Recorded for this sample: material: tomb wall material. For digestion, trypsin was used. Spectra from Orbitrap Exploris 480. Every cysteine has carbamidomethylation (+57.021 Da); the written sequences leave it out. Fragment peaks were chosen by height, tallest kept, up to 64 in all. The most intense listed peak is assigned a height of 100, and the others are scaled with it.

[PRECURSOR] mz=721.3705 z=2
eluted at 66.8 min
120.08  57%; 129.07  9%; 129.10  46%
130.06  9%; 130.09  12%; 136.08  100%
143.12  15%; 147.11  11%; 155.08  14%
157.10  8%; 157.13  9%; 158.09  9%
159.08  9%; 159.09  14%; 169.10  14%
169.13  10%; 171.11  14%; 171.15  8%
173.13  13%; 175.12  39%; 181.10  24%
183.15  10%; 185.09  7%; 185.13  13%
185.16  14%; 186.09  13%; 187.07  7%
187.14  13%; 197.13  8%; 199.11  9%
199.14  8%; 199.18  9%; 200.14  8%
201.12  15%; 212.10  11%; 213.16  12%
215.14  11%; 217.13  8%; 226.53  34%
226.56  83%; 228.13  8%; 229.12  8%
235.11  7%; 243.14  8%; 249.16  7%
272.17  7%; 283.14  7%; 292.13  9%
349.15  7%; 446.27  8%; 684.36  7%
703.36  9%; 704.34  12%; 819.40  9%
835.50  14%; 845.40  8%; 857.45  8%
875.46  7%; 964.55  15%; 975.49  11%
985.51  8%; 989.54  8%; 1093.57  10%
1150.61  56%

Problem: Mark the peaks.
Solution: y1 175.12; y4 446.27; y7 835.50; y8 964.55; y10 1150.61; b2 292.13; b3 349.15; y1-NH3 158.09; imm Y 136.08

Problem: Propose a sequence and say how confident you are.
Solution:
1) YQGEEYLILSAR	0.99

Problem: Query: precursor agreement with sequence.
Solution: +1.1 ppm, based on a calculated m/z of 721.3697.

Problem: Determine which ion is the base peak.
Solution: It is imm Y at m/z 136.08: the immonium ion of tyrosine.

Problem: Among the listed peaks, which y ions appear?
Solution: y1, y4, y7, y8 and y10.